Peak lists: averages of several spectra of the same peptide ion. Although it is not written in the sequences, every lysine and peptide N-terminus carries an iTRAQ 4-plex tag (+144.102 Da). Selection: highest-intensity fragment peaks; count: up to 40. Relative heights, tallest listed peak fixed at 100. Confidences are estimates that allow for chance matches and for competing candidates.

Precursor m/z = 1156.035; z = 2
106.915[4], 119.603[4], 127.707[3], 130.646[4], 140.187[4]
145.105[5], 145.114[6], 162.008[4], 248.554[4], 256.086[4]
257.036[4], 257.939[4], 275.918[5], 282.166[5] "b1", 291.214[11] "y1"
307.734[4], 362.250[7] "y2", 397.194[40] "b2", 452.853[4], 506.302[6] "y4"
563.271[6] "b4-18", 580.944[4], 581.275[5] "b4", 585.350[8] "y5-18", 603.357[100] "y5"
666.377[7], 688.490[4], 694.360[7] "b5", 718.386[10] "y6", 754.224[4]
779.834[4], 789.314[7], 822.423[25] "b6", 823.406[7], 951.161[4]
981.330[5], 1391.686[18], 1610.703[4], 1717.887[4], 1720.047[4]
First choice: HDPSLQPWS[+79.9663]ASYDPGSAK
Posterior probability: 0.55
Also possible: HDPSLQPWSAS[+79.9663]YDPGSAK (confidence 0.45)
The fragments leave the site open.

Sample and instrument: The sample comes from Mus musculus. Note that fragmentation was by HCD.